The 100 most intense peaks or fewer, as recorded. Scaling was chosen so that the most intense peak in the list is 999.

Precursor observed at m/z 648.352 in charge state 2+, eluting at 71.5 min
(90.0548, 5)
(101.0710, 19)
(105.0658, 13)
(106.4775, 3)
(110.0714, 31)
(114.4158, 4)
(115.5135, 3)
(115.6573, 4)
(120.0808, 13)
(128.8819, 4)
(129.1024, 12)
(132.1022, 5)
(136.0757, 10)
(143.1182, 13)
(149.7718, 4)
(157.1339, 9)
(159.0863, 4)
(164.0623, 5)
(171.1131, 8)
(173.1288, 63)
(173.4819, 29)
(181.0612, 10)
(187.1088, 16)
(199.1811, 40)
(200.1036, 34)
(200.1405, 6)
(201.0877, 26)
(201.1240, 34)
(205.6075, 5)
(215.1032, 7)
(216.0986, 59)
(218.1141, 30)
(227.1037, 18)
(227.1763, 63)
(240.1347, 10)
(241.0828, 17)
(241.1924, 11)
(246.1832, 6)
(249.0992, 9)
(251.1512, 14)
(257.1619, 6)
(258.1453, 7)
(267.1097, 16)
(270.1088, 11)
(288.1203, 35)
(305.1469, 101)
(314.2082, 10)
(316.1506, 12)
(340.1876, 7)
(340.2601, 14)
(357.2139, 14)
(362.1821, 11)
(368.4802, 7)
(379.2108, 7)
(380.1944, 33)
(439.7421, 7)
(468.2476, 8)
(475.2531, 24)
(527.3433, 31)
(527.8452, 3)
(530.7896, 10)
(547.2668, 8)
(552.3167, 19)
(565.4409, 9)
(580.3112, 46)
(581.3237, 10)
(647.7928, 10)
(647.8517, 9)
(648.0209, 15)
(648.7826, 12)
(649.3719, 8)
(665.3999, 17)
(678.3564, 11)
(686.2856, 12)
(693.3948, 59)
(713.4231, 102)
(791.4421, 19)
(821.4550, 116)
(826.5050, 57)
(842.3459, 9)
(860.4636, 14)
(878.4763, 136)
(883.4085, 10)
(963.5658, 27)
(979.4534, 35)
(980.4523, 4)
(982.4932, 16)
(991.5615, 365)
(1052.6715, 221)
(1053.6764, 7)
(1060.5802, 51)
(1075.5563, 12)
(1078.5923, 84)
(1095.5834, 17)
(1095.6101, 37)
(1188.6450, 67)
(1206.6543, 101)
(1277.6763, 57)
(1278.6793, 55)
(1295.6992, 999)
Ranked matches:
1) SLIEHLQGLSQA (prob. 99%)
Modifications: none | Molecular formula: C56H94N16O19 | Bond coverage: 9 of 11 | Precursor neutral mass: 1294.689 Da | Order not fixed by the main ion series: S1-L2, E4-H5
Peak annotations: 90.0548 is y1, 101.0710 is Imm-Q, 110.0714 is Imm-H, 173.1288 is a2, 200.1036 is y2-H2O, 201.0877 is y2-NH3, 201.1240 is b2, 218.1141 is y2, 240.1347 is internal GLS-H2O, 258.1453 is internal GLS, 288.1203 is y3-NH3, 305.1469 is y3, 314.2082 is b3, 362.1821 is internal IEH-H2O, 379.2108 is internal HLQ, 380.1944 is internal IEH, 439.7421 is b8^2, 475.2531 is y5, 530.7896 is b10-H2O^2, 552.3167 is a5, 580.3112 is b5, 665.3999 is a6, 693.3948 is b6, 821.4550 is b7, 860.4636 is b8-H2O, 878.4763 is b8, 963.5658 is a9, 982.4932 is y9, 991.5615 is b9, 1060.5802 is b10-H2O, 1078.5923 is b10, 1095.5834 is y10, 1188.6450 is b11-H2O, 1206.6543 is b11, 1295.6992 is precursor

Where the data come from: Sampled organism(s): Homo sapiens. Experimental condition: run type: fraction series; strain: SK-N-MC expressing HLA-A*02:01; material: cells; health: Ewing sarcoma; treatment: untreated; extract: HLA class I peptides (bb7.2 immunoprecipitation); fraction: 4. No protease digestion was performed before the peptides were measured. Measured on Orbitrap Fusion.